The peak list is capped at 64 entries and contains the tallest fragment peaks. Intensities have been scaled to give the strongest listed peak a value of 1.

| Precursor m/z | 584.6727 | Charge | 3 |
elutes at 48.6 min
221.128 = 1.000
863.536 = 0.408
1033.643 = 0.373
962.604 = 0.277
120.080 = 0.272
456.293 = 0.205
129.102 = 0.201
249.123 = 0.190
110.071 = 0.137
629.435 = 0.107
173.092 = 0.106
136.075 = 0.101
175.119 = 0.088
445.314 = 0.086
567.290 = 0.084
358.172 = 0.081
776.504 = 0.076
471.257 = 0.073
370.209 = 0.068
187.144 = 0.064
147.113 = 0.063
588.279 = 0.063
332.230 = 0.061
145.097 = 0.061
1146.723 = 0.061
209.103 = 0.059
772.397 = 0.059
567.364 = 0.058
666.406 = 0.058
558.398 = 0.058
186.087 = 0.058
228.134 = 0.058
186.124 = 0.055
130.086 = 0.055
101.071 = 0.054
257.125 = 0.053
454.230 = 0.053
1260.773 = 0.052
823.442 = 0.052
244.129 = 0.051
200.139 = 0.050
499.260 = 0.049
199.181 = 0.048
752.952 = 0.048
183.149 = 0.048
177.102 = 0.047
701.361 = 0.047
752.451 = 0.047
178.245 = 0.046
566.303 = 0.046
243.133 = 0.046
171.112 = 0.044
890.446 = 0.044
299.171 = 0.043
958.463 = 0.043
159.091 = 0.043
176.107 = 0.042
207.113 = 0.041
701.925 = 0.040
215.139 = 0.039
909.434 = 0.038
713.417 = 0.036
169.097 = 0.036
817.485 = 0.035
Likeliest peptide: TFTAANLAVSFALLGKK
Confidence in the match: 99%
Next best: nothing close
Monoisotopic mass: 1750.9982 Da
Explained intensity: 72%
Cleavages seen: 14 of 16
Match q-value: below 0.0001
Precursor neutral mass: 1750.996 Da
Matched peaks:
  147.11 y(1) +K
  332.23 y(3) +GK
  445.31 y(4) +L
  558.40 y(5) +L
  629.44 y(6) +A
  776.50 y(7) +F
  863.54 y(8) +S
  962.60 y(9) +V
  1033.64 y(10) +A
  1146.72 y(11) +L
  1260.77 y(12) +N
  666.41 y(13)^2 +A
  701.93 y(14)^2 +A
  752.45 y(15)^2 +T
  249.12 b(2) +TF
  129.10 y(1)-H2O
  130.09 y(1)-NH3
  588.28 b(6)-H2O
  701.36 b(7)-H2O
  772.40 b(8)-H2O
  221.13 a(2)
  145.10 internal TA-CO
  171.11 internal AV
  173.09 internal TA
  186.09 internal AN
  186.12 internal GK
  200.14 internal NL-CO
  228.13 internal NL
  244.13 internal TAA
  257.13 internal AAN
  299.17 internal ANL
  358.17 internal TAAN
  370.21 internal AANL
  120.08 Imm-F
  752.95 y(15)^2 M+1

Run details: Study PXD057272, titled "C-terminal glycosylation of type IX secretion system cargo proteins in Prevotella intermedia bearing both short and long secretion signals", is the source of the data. The sample was taken from Prevotella intermedia ATCC 25611 = DSM 20706. Sample details: strain: ATCC 25611; medium: brain-heart infusion and tryptic soy broth with hemin, vitamin K and cysteine; time: 24 h growth. The peptides come from proteins digested with trypsin. Instrument used: Orbitrap Fusion Lumos.